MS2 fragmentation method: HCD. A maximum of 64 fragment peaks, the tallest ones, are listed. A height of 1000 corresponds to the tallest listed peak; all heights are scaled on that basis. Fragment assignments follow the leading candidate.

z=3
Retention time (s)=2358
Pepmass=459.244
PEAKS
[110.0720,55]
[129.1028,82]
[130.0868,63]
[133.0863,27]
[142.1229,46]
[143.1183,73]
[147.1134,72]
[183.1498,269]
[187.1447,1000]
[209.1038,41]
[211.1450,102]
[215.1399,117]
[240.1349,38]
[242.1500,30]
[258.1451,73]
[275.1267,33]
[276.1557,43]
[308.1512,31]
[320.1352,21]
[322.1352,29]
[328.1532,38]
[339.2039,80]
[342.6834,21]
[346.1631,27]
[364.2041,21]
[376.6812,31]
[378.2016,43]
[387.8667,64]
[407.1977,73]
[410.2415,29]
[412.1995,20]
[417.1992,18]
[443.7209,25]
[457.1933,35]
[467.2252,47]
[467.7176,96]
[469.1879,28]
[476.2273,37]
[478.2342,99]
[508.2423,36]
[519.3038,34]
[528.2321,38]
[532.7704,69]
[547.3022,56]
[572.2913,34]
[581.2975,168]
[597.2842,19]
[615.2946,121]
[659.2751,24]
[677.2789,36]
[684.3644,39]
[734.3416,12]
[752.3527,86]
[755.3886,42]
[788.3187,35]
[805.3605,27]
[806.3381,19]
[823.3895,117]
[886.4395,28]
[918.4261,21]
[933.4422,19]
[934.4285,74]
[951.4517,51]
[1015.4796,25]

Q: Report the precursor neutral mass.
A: It is 1374.710 Da, since (m/z − 1.00728) × 3 gives that value.

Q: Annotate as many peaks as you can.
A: 110.0720 H immonium, 129.1028 y1-H2O, 130.0868 y1-NH3, 147.1134 y1, 183.1498 int LP-CO, 187.1447 a2, 209.1038 int AH, 211.1450 int LP, 215.1399 b2, 242.1500 int LQ, 258.1451 y2-H2O, 275.1267 int HH, 276.1557 y2, 308.1512 y5^2+, 339.2039 int PLQ, 346.1631 int AHH, 376.6812 y6^2+, 387.8667 y10^3+, 407.1977 y3, 410.2415 int PLQA, 412.1995 y7^2+, 417.1992 int AHHA, 467.2252 y8-H2O^2+, 467.7176 y8-NH3^2+, 469.1879 int HAME, 476.2273 y8^2+, 478.2342 y4, 532.7704 y9^2+, 547.3022 int PLQAH, 572.2913 y10-H2O^2+, 581.2975 y10^2+, 597.2842 y5-H2O, 615.2946 y5, 684.3644 int PLQAHH, 734.3416 y6-H2O, 752.3527 y6, 823.3895 y7, 933.4422 y8-H2O, 934.4285 y8-NH3, 951.4517 y8

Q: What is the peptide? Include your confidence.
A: TLPLQAHHAMEK, very high